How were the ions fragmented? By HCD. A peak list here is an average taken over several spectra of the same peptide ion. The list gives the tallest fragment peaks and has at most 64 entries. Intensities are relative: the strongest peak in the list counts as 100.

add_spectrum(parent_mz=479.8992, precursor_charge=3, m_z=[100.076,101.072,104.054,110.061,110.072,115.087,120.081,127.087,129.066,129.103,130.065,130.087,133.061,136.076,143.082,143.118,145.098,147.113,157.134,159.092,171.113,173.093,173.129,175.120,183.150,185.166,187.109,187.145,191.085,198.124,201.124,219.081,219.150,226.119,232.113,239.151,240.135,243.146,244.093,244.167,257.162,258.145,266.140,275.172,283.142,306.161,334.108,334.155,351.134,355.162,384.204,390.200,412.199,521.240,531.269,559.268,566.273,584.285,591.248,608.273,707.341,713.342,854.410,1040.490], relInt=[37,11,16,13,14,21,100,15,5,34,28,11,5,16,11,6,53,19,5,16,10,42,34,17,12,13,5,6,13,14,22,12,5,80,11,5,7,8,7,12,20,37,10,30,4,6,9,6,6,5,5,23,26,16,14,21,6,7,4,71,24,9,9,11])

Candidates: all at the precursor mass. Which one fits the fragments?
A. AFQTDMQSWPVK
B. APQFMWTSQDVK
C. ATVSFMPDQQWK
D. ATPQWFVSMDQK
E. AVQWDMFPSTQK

Option: D; peptide: ATPQWFVSMDQK. Match counts for b and y ions: 1 for A, 1 for B, 2 for C, 10 for D and 3 for E.

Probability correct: 99%
Assigned peaks: imm(Q) at 101.072, imm(M) at 104.054, imm(F) at 120.081, y1-H2O at 129.103, y1-NH3 at 130.087, a2 at 145.098, y1 at 147.113, imm(W) at 159.092, b2 at 173.093, internal VS at 187.109, internal SM-CO at 191.085, internal PQ-CO at 198.124, internal SM at 219.081, internal PQ at 226.119, internal DQ at 244.093, y2-H2O at 257.162, y2-NH3 at 258.145, y2 at 275.172, internal WF-CO at 306.161, internal SMD at 334.108, internal WF at 334.155, y3 at 390.200, internal PQW at 412.199, y4 at 521.240, internal PQWF at 559.268, b5-H2O at 566.273, b5 at 584.285, y5-NH3 at 591.248, y5 at 608.273, y6 at 707.341, b6-H2O at 713.342, y7 at 854.410, y8 at 1040.490